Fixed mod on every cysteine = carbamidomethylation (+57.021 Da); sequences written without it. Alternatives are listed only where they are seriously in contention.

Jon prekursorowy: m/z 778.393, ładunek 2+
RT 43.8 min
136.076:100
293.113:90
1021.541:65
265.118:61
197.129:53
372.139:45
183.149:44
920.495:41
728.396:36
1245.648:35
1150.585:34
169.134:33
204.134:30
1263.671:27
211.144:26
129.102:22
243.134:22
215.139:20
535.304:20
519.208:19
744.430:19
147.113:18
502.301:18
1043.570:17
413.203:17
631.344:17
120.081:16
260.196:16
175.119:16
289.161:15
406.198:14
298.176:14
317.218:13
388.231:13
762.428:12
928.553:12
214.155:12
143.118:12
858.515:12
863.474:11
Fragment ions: 120.08 (immonium F), 136.08 (immonium Y), 175.12 (y1), 215.14 (int(EL-CO)), 243.13 (int(EL)), 265.12 (a2), 289.16 (y2), 293.11 (b2), 388.23 (y3), 406.20 (b3), 535.30 (y4), 762.43 (y6), 863.47 (y7), 920.50 (y8), 1021.54 (y9), 1150.59 (y10), 1263.67 (y11)
Best candidate: YELETGTNLFVNR
Reliability: 0.99
Chemical formula: C69H106N18O23
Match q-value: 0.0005
Species: Saccharomyces cerevisiae
Precursor neutral mass: 1554.771 Da
Order not fixed by the main ion series: Y1-E2, N8-L9

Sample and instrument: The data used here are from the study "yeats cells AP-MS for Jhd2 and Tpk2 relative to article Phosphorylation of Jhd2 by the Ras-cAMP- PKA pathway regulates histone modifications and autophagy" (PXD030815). Sampled organism(s): Saccharomyces cerevisiae. Sample details: material: affinity-purified protein complexes from cell lysate; medium: YPD rich medium; time: grown to OD600 1.0; extract: anti-FLAG or IgG bead affinity purification, on-bead trypsin digest. The peptides result from digestion with trypsin. Which instrument and fragmentation? Q Exactive HF and HCD.